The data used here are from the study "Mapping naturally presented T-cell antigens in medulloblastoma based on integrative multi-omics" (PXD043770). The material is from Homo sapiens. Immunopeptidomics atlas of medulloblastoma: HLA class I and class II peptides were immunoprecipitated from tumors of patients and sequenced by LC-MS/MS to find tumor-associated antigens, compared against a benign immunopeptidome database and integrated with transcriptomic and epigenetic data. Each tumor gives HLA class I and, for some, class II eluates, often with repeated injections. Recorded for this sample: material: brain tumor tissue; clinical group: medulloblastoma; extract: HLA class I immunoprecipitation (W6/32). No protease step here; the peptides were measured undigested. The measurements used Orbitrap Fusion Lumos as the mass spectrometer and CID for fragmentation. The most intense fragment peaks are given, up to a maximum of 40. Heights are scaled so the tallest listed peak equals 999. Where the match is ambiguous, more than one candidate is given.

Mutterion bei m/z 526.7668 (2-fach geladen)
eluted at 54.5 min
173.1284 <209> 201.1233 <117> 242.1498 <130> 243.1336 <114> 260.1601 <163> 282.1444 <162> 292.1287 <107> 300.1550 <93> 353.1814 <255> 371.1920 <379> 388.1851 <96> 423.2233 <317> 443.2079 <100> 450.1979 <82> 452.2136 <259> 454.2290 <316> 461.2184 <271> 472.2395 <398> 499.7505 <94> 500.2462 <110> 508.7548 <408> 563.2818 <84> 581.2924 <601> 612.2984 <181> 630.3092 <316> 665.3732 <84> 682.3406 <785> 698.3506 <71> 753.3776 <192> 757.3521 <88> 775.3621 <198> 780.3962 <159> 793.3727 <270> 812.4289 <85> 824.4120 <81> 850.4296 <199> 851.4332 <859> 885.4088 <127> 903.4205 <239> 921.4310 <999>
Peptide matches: {"EVAATGTYQL": 0.99}
Mods: none | Elemental formula: C46H73N11O17 | Theoretical neutral mass: 1051.5186 Da | Precursor mass error: +0.4 ppm | Share of listed intensity explained: 67% | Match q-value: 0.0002 | Taxon: Homo sapiens | Stretches of unproven order: E1-V2, G6-T7
Annotated peaks:
ion	m/z
a2	201.1233
y2-H2O	242.1498
y2-NH3	243.1336
y2	260.1601
b3-H2O	282.1444
int. YQ	292.1287
b3	300.1550
b4-H2O	353.1814
b4	371.1920
y3	423.2233
int. GTYQ	450.1979
b5-H2O	454.2290
b5	472.2395
y5-H2O	563.2818
y5	581.2924
b7-H2O	612.2984
b7	630.3092
y6	682.3406
y7	753.3776
b8-H2O	775.3621
b8	793.3727
y8	824.4120
b9-H2O	903.4205
b9	921.4310